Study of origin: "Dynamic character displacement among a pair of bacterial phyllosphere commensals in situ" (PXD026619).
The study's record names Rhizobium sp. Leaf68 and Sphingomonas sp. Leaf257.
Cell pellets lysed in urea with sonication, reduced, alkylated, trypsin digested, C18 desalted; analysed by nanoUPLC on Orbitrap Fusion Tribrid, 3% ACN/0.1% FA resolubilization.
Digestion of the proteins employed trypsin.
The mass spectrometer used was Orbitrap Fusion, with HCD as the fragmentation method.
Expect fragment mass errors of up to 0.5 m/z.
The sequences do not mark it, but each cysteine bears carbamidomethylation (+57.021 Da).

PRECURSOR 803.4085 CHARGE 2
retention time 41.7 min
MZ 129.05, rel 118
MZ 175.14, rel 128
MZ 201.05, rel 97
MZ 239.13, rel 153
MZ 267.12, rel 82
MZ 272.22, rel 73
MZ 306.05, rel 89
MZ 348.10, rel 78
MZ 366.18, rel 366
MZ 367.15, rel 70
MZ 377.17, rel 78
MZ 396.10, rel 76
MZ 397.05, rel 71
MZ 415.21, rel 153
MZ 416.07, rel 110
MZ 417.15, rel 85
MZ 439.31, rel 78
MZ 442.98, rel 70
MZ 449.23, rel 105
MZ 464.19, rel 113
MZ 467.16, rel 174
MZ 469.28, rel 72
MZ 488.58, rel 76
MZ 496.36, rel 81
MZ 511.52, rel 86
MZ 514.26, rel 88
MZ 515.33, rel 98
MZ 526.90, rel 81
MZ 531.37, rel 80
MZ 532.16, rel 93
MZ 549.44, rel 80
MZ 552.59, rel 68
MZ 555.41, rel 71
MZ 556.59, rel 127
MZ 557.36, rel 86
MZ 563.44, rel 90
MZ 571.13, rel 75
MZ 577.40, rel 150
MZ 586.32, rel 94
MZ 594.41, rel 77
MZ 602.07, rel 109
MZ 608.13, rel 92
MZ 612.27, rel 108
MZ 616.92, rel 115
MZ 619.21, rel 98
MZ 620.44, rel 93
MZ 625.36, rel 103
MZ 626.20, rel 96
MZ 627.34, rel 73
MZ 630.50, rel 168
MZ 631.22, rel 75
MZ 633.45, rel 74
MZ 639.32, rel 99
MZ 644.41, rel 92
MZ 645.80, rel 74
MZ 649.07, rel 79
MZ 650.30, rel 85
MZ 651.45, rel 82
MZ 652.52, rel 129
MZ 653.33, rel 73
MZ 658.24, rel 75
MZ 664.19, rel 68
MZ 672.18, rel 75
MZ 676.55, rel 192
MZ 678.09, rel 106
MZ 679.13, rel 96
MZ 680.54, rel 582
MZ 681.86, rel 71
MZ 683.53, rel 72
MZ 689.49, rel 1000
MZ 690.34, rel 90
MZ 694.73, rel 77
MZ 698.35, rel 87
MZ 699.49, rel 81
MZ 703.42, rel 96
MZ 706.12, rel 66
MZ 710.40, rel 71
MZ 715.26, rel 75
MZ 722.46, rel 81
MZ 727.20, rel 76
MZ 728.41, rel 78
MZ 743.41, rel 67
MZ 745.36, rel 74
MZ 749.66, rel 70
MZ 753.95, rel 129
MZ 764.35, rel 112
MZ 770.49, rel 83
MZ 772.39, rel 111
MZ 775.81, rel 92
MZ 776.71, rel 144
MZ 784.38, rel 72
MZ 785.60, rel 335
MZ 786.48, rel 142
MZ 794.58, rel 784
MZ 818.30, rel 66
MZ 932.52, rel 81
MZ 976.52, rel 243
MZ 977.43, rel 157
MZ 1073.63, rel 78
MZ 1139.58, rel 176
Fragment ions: 175.14 is y1 +R, 306.05 is y2 +M, 377.17 is y3 +A, 464.19 is y4 +S, 577.40 is y5 +L, 976.52 is y9, 1139.58 is y10 +Y, 689.49 is y12++ +HT, 753.95 is y13++ +E, 366.18 is b3 +VEH, 467.16 is b4 +T, 680.54 is y12-H2O++, 348.10 is b3-H2O, 449.23 is b4-H2O, 612.27 is b5-H2O, 784.38 is b7-H2O, 201.05 is a2, 439.31 is a4, 794.58 is parent-H2O++, 367.15 is b3 iso1, 977.43 is y9 iso1
Likeliest peptide: VEHTYGDKVLSAMR
Posterior probability: 99%
Mods: none
Theoretical neutral mass: 1604.7981 Da
Precursor mass error: +2.7 ppm
Share of listed intensity explained: 39%
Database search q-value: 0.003
Protein match: Decarboxylating 6-phosphogluconate dehydrogenase (gnd, A0A7Y7QSN2)
Position in protein: 303-316
Observed mass: 1604.802 Da